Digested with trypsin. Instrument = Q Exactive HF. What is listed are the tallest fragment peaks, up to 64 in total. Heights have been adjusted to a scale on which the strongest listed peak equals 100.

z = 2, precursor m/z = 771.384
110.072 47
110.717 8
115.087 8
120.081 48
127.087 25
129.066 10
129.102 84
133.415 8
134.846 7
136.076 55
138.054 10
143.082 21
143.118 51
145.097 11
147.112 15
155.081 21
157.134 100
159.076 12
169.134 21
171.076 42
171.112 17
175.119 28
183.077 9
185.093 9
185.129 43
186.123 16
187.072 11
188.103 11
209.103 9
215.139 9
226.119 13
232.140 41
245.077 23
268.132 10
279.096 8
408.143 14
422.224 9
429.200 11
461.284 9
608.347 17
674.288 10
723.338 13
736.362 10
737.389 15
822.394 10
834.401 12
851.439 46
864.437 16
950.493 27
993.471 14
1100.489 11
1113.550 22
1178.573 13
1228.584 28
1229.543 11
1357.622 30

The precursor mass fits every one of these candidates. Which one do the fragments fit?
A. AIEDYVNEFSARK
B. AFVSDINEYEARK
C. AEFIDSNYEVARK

Selected: A, AIEDYVNEFSARK.

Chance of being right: 99%
Annotation: [(120.081, "Imm-F"), (129.102, "y1-18"), (136.076, "Imm-Y"), (147.112, "y1"), (157.134, "a2"), (185.129, "b2"), (429.200, "b4"), (461.284, "y4"), (608.347, "y5"), (737.389, "y6"), (834.401, "y7-17"), (851.439, "y7"), (950.493, "y8"), (1113.550, "y9"), (1228.584, "y10"), (1357.622, "y11")]